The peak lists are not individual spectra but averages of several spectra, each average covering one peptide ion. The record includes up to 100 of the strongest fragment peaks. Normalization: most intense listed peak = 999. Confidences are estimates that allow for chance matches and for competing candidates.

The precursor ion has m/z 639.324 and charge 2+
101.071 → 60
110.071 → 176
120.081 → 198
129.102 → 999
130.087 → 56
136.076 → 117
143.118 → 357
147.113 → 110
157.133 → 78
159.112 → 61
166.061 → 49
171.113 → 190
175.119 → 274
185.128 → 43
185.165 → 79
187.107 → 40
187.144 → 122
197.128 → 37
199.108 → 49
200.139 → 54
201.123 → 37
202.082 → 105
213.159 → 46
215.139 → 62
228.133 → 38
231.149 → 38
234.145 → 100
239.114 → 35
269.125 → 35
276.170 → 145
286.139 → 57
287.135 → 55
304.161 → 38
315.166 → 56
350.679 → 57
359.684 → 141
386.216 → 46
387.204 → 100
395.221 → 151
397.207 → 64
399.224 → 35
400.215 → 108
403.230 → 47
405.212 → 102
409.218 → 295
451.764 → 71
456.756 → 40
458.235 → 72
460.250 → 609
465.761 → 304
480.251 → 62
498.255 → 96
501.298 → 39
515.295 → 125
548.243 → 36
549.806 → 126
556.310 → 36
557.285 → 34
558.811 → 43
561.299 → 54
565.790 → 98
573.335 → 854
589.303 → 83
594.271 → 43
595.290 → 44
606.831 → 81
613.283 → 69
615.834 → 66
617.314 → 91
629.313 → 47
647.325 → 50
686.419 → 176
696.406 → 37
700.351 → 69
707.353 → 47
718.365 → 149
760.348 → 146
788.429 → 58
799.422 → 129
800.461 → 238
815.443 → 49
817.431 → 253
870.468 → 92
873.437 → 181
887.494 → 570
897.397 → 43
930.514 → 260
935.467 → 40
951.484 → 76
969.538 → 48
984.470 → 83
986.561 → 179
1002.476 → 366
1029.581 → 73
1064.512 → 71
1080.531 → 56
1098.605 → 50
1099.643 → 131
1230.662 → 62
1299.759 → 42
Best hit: FKELFDTYSK (secure)
Formula: C61H88N12O18; Monoisotopic mass: 1276.6340 Da; Explained intensity: 25%; Bond coverage: 9 of 9; Taxon: Escherichia coli; Residues the ladder does not order: none
Assignments: [(120.081, "immonium F"), (129.102, "y1-H2O"), (130.087, "y1-NH3"), (136.076, "immonium Y"), (147.113, "y1"), (234.145, "y2"), (276.170, "b2"), (387.204, "b3-H2O"), (397.207, "y3"), (405.212, "b3"), (480.251, "y4-H2O"), (498.255, "y4"), (565.790, "y9++"), (613.283, "y5"), (760.348, "y6"), (873.437, "y7"), (984.470, "y8-H2O"), (1002.476, "y8")]

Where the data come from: The biological source of the sample is Escherichia coli. Fragmentation mode: HCD.